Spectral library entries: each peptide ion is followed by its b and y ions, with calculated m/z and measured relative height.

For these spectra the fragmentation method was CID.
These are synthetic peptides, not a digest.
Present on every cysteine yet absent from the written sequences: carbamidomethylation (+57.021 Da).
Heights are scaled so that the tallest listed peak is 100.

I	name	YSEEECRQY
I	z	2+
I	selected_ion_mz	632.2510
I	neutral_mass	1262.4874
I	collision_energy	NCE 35
Product m/z  Relative %  assignment
182.081  1.8  y1
251.103  15.5  b2
310.140  5.6  y2
378.161  0.9  y5²⁺
380.145  7.6  b3
442.682  1.1  y6²⁺
466.241  29.3  y3
477.685  5.6  b7²⁺
507.203  10.5  y7²⁺
509.188  17.7  b4
541.714  100.0  b8²⁺
550.719  14.6  y8²⁺
626.271  32.2  y4
638.230  1.6  b5
755.314  56.6  y5
798.261  5.5  b6
884.357  51.7  y6
954.362  18.7  b7
1013.399  34.7  y7
1082.421  9.5  b8
1100.431  11.9  y8

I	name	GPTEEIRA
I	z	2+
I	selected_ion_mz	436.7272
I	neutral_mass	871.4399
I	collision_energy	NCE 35
Product m/z  Relative %  assignment
155.081  9.3  b2
244.645  0.1  y4²⁺
246.156  34.3  y2
309.166  6.7  y5²⁺
359.240  86.9  y3
359.690  86.9  y6²⁺
385.172  14.2  b4
408.217  22.8  y7²⁺
488.283  100.0  y4
514.214  12.8  b5
617.325  90.2  y5
627.298  11.4  b6
718.373  54.6  y6
783.400  1.2  b7
815.426  0.1  y7

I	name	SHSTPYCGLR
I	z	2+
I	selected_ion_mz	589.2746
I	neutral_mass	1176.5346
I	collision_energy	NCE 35
Product m/z  Relative %  assignment
175.119  1.3  y1
225.098  50.7  b2
288.203  0.6  y2
312.130  10.4  b3
337.151  0.3  b6²⁺
345.224  2.1  y3
383.189  1.2  y6²⁺
413.178  10.5  b4
417.166  0.2  b7²⁺
477.229  0.3  y8²⁺
502.219  1.6  b9²⁺
505.255  1.6  y4
510.231  0.7  b5
545.759  9.1  y9²⁺
668.318  1.5  y5
673.294  0.8  b6
765.371  67.7  y6
833.325  1.6  b7
866.419  57.8  y7
890.346  0.4  b8
953.451  100.0  y8
1003.430  3.5  b9
1090.510  0.2  y9

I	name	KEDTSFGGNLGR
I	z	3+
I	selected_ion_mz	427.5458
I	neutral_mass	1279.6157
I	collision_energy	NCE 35
Product m/z  Relative %  assignment
173.116  2.2  y3²⁺
175.119  3.5  y1
187.090  0.2  b3²⁺
230.137  11.0  y4²⁺
232.140  61.6  y2
258.145  1.2  b2
258.648  15.1  y5²⁺
281.129  2.8  b5²⁺
287.159  84.4  y6²⁺
345.224  99.6  y3
354.664  24.0  b6²⁺
360.693  98.0  y7²⁺
373.172  1.8  b3
383.174  44.4  b7²⁺
404.209  4.5  y8²⁺
411.685  21.6  b8²⁺
454.733  5.2  y9²⁺
459.267  31.0  y4
468.707  27.5  b9²⁺
474.219  4.8  b4
512.246  4.1  y10²⁺
516.289  69.7  y5
525.249  39.1  b10²⁺
553.759  2.8  b11²⁺
561.251  82.2  b5
573.310  100.0  y6
576.768  2.1  y11²⁺
708.320  53.6  b6
720.379  4.6  y7
765.341  11.0  b7
822.363  4.4  b8
936.406  3.5  b9